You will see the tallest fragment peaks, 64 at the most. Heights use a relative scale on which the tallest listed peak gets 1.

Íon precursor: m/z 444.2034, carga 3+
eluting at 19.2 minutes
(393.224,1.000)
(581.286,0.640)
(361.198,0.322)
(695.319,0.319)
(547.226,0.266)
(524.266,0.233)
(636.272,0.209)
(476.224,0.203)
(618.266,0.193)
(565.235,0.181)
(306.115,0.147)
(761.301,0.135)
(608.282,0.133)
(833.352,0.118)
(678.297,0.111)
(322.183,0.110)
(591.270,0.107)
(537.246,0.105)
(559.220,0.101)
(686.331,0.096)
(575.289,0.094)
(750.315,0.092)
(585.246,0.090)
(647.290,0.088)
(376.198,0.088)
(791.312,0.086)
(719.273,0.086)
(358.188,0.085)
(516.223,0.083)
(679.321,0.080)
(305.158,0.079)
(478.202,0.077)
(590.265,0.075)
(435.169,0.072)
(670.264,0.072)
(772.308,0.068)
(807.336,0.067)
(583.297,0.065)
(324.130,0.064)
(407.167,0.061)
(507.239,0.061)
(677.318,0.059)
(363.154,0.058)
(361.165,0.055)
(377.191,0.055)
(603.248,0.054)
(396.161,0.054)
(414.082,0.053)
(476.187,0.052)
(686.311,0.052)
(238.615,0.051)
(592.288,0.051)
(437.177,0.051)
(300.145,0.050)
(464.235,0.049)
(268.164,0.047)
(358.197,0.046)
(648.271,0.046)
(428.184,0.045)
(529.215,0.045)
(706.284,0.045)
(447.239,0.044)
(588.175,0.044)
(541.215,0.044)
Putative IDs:
1. ADHGPSANGMAFR [99%]
Calculated mass: 1329.5884 Da
Mass error: -0.0 ppm
Cleavages seen: 8 of 12
From protein: 4-hydroxyphenylpyruvate dioxygenase (CCNA_02616, A0A0H3CB33)
Species: Caulobacter vibrioides
Peak labels:
305.16  y_2-NH3
322.18  y_2
324.13  b_3
376.20  y_3-NH3
393.22  y_3
407.17  int(DHGP)
478.20  b_5
507.24  y_4-NH3
524.27  y_4
547.23  b_6-H2O
565.24  b_6
581.29  y_5
608.28  a_7
618.27  b_7-H2O
636.27  b_7
678.30  y_6-NH3
750.32  b_8
807.34  b_9

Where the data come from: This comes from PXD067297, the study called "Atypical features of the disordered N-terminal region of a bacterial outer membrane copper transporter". The sample analysed here came from Caulobacter vibrioides NA1000. Recorded for this sample: strain: NA1000; medium: PYE. Protein cleavage by trypsin. Run on timsTOF Pro.